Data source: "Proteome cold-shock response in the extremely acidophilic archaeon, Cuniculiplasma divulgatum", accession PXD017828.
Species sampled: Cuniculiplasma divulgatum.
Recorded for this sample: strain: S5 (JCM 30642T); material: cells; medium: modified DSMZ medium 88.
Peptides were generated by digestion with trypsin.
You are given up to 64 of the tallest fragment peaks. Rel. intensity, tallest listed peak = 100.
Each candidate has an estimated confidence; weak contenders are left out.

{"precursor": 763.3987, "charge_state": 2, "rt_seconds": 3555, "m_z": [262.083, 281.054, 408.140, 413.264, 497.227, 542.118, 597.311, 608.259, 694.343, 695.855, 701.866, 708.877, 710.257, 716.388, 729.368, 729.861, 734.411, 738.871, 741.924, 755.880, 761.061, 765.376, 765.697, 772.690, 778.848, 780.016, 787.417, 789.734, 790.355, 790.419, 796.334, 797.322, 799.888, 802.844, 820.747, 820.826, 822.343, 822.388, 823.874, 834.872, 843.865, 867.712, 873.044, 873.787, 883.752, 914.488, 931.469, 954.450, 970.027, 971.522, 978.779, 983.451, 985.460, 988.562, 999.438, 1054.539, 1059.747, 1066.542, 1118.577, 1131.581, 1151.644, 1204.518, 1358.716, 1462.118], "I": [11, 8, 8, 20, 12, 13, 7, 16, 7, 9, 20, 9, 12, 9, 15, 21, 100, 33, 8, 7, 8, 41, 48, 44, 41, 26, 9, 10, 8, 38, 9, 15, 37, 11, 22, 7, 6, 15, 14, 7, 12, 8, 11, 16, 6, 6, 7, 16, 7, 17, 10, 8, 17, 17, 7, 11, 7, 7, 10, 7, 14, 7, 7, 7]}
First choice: TC[Carbamidomethyl]IYSTIVLNDVK (fairly high)
Molecular formula: C67H112N16O22S
Calculated mass: 1524.7858 Da
Precursor error: -1.9 ppm
Order not fixed by the main ion series: T1-C2, S5-K13
Matched peaks: {"y9": 988.562, "y10": 1151.644, "b2": 262.083, "y9-NH3": 971.522}